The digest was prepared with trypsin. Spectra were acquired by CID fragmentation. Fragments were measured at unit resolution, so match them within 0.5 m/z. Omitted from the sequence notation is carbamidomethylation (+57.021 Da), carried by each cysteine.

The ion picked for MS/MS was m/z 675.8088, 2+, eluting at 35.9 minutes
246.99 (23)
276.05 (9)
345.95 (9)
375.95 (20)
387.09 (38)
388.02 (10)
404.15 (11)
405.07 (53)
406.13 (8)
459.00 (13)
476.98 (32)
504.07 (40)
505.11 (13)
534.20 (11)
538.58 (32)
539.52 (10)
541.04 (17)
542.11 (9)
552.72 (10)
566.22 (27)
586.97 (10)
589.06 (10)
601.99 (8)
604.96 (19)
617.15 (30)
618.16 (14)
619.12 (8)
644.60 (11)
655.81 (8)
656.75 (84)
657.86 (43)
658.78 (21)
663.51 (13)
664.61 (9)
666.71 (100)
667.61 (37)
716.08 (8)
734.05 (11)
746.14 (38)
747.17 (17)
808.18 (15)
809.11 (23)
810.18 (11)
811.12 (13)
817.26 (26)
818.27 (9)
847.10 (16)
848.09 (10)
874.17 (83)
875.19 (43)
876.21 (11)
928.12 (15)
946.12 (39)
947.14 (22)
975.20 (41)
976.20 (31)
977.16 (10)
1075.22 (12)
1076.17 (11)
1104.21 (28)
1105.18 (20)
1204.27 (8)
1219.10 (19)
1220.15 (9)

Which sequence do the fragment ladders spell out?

Precursor m/z 675.8088 at 2+ works out to 1349.603 Da neutral mass.

In the y series, reading runs from the C-terminus and begins at water plus a proton (19.018):
y2 276.05: +257.03 = a gap, perhaps A + W, or C(+57.02) + P, or E + K/Q, or R + T
y3 405.07: +129.02 = E
y4 504.07: +99.00 = V
y5 617.15: +113.08 = L/I
y6 746.14: +128.99 = E
y7 817.26: +71.12 = A
y8 874.17: +56.91 = G
y9 975.20: +101.03 = T
y10 1104.21: +129.01 = E
Last y -> MH+ (whole peptide): 246.40 = a gap, perhaps D + M, or F + V, or M(+15.99) + V

From a start of one proton (1.007), the b ions read from the N-terminal end:
b2 246.99: +245.98 = a gap, perhaps D + M, or F + V, or M(+15.99) + V
b3 375.95: +128.96 = E
b4 476.98: +101.03 = T
b5 534.20: +57.22 = G
b6 604.96: +70.76 = A
b7 734.05: +129.09 = E
b8 847.10: +113.05 = L/I
b9 946.12: +99.02 = V
b10 1075.22: +129.10 = E
b11 1204.27: +129.05 = E
From the final b ion to the whole peptide (MH+ minus water): 128.33 = K/Q

These singly charged ions give only part of the sequence: <gap 245.98>ETGAELVEE(K/Q). Mass does not tell L from I, so L stands for either.

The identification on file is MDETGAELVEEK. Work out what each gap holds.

245.98: MD, 246.067 by calculation
Calculated mass 1349.602 Da; observed 1349.603 Da.

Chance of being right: 0.99
Marked peaks:
246.99: b2
276.05: y2
375.95: b3
405.07: y3
406.13: y3+i
459.00: b4-18
476.98: b4
504.07: y4
505.11: y4+i
534.20: b5
552.72: y10^2
586.97: b6-18
604.96: b6
617.15: y5
618.16: y5+i
666.71: precursor-18^2
716.08: b7-18
734.05: b7
746.14: y6
747.17: y6+i
817.26: y7
818.27: y7+i
847.10: b8
848.09: b8+i
874.17: y8
875.19: y8+i
928.12: b9-18
946.12: b9
947.14: b9+i
975.20: y9
976.20: y9+i
1075.22: b10
1104.21: y10
1105.18: y10+i
1204.27: b11